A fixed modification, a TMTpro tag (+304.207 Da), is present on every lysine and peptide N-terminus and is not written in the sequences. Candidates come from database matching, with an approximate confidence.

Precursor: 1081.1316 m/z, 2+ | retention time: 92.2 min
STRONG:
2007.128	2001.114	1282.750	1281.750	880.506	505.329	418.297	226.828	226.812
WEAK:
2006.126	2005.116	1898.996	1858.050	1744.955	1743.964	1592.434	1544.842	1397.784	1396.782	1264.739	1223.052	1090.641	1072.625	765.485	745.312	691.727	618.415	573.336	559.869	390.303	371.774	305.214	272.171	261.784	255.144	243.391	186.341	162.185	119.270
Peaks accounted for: 272.171 is y2 +PR, 573.336 is y5 +STI, 1281.750 is y12, 1396.782 is y13 +D, 1743.964 is y16 +SLF, 418.297 is b1 +L, 505.329 is b2 +S, 618.415 is b3 +L, 765.485 is b4 +F, 880.506 is b5 +D, 1090.641 is b7 +PL, 255.144 is y2-NH3, 1264.739 is y12-NH3, 390.303 is a1, 1072.625 is prec-NH3(2+), 305.214 is tag ion, 1282.750 is y12 isotope
Sequences that fit:
#1 LSLFDPLTGQIVSTIPR | 99%
Modifications: only the fixed ones; Elemental formula: C93[13C]7H166N22[15N]2O28; Precursor error: +0.3 ppm; Order not fixed by the main ion series: P6-L7, T8-V12, S13-I15, P16-R17

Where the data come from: Peptides were generated by digestion with trypsin. MS/MS acquired on Orbitrap Fusion Lumos.